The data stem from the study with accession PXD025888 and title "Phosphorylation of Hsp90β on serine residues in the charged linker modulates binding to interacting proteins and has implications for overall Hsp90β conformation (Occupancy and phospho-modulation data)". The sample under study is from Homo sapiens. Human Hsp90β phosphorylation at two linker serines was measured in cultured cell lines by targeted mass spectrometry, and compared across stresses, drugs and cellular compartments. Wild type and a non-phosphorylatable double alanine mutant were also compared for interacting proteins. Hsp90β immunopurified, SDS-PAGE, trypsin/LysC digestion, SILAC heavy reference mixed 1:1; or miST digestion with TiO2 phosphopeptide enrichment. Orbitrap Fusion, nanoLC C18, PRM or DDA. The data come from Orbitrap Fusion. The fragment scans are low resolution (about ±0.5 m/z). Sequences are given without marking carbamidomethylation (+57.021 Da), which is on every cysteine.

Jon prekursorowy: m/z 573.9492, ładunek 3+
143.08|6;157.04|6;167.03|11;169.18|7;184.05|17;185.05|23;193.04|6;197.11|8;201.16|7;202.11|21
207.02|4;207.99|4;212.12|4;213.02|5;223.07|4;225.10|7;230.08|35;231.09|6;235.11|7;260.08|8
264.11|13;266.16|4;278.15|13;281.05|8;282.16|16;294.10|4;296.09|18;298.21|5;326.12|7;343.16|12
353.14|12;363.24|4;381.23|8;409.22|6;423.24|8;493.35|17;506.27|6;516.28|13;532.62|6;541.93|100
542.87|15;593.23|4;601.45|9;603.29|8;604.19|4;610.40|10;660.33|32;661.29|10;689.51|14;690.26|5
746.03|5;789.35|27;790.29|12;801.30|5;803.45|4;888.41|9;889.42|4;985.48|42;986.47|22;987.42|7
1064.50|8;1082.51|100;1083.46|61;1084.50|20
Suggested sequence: NDIASHPPVEGSYAPR(+10.01)
Confidence: confident, 99%
Modifications: a heavy SILAC label on R16; Formula: C68[13C]6H112N18[15N]4O25; Precursor mass error: +0.4 ppm; Protein: Staphylococcal nuclease domain-containing protein 1 (SND1, Q7KZF4); Residues: 716-731; Protein's organism: Homo sapiens
Fragment ions: 185.05 y1 +R(+10.01); 282.16 y2 +P; 353.14 y3 +A; 516.28 y4 +Y; 603.29 y5 +S; 660.33 y6 +G; 789.35 y7 +E; 888.41 y8 +V; 985.48 y9 +P; 493.35 y9++; 1082.51 y10 +P; 541.93 y10++; 610.40 y11++ +H; 689.51 y13++ +AS; 746.03 y14++ +I; 803.45 y15++ +D; 230.08 b2 +ND; 343.16 b3 +I; 167.03 y1-H2O; 264.11 y2-H2O; 1064.50 y10-H2O; 601.45 y11-H2O++; 212.12 b2-H2O; 213.02 b2-NH3; 326.12 b3-NH3; 202.11 a2; 604.19 y5 13C; 661.29 y6 13C; 790.29 y7 13C; 889.42 y8 13C; 986.47 y9 13C; 1083.46 y10 13C